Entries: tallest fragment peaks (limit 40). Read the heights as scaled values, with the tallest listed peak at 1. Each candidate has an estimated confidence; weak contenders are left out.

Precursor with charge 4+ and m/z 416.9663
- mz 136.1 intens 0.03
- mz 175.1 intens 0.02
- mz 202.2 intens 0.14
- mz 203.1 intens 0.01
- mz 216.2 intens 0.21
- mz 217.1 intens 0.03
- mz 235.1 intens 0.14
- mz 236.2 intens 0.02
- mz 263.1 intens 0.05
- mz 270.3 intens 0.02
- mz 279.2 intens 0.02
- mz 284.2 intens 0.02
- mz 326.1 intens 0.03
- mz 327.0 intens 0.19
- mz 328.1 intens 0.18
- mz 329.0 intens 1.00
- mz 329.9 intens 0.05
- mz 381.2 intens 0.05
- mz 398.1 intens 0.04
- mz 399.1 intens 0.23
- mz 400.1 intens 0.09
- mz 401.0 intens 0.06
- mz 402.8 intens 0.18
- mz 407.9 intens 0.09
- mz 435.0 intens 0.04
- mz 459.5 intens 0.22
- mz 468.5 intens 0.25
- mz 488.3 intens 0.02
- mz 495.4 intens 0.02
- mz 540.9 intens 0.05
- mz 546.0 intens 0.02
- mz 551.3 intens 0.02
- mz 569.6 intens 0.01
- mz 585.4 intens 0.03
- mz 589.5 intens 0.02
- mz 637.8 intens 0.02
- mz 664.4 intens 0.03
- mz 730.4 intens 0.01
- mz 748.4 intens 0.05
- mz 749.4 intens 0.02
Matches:
* DFKPPYIYSH(cam)VNK - favoured, 65%
* something unlisted - outside chance, 35%
Neutral mass: 1663.836 Da
Peak identities:
- mz 136.1 intens 0.03 [Imm-Y]
- mz 175.1 intens 0.02 [unknown]
- mz 202.2 intens 0.14 [unknown]
- mz 203.1 intens 0.01 [unknown]
- mz 216.2 intens 0.21 [unknown]
- mz 217.1 intens 0.03 [unknown]
- mz 235.1 intens 0.14 [a2]
- mz 236.2 intens 0.02 [unknown]
- mz 263.1 intens 0.05 [b2]
- mz 270.3 intens 0.02 [unknown]
- mz 279.2 intens 0.02 [unknown]
- mz 284.2 intens 0.02 [unknown]
- mz 326.1 intens 0.03 [unknown]
- mz 327.0 intens 0.19 [unknown]
- mz 328.1 intens 0.18 [unknown]
- mz 329.0 intens 1.00 [unknown]
- mz 329.9 intens 0.05 [unknown]
- mz 381.2 intens 0.05 [unknown]
- mz 398.1 intens 0.04 [unknown]
- mz 399.1 intens 0.23 [unknown]
- mz 400.1 intens 0.09 [unknown]
- mz 401.0 intens 0.06 [unknown]
- mz 402.8 intens 0.18 [y6 2+]
- mz 407.9 intens 0.09 [unknown]
- mz 435.0 intens 0.04 [unknown]
- mz 459.5 intens 0.22 [y7 2+]
- mz 468.5 intens 0.25 [y11 3+]
- mz 488.3 intens 0.02 [b4]
- mz 495.4 intens 0.02 [unknown]
- mz 540.9 intens 0.05 [y8 2+]
- mz 546.0 intens 0.02 [unknown]
- mz 551.3 intens 0.02 [unknown]
- mz 569.6 intens 0.01 [unknown]
- mz 585.4 intens 0.03 [b5]
- mz 589.5 intens 0.02 [unknown]
- mz 637.8 intens 0.02 [unknown]
- mz 664.4 intens 0.03 [unknown]
- mz 730.4 intens 0.01 [unknown]
- mz 748.4 intens 0.05 [b6]
- mz 749.4 intens 0.02 [b6 13C]

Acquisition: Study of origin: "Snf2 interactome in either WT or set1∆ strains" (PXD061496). The sample originates from Saccharomyces cerevisiae. Experimental condition: material: Snf2-GFP affinity purification; extract: GFP nanobody pull-down, in-gel trypsin digest. Digestion of the proteins employed trypsin. The instrument in this experiment was Orbitrap Fusion. Fragment tolerance: 0.5 m/z.